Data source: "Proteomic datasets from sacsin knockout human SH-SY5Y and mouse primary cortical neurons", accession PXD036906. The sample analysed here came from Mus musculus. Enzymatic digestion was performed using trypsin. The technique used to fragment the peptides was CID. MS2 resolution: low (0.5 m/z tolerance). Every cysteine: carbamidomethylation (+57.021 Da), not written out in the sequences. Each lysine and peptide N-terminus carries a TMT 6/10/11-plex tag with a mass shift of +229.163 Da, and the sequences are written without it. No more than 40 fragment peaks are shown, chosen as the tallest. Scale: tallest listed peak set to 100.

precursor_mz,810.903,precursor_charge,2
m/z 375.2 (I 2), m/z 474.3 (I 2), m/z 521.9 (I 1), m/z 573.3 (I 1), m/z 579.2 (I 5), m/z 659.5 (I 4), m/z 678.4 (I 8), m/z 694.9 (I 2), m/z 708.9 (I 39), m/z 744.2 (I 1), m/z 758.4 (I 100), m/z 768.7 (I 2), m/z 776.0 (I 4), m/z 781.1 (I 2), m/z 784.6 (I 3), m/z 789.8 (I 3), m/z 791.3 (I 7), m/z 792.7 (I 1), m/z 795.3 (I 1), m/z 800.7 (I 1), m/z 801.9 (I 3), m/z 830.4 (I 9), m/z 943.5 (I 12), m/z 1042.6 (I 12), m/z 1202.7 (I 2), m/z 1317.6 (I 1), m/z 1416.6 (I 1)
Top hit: EGEDAVIVCDVVS (0.99)
Modifications: only the fixed ones | Formula: C65[13C]4H114N15[15N]O26S | Monoisotopic mass: 1619.7915 Da | Share of listed intensity explained: 25% | Protein: Neural cell adhesion molecule 1 (Ncam1, P13595) | Organism: Mus musculus | Measured neutral mass: 1619.791 Da | Specificity: one end was not made by the enzyme | Stretches of unproven order: E1-V6, C9-D10, V12-S13
Peak labels:
- b(7)+, 943.5
- b(8)+, 1042.6
- b(6)+, 830.4
- y(6)+, 678.4
- y(7)+, 791.3
- y(5)+, 579.2
- precursor-H2O++, 801.9
- b(11)+, 1416.6
- b(10)+, 1317.6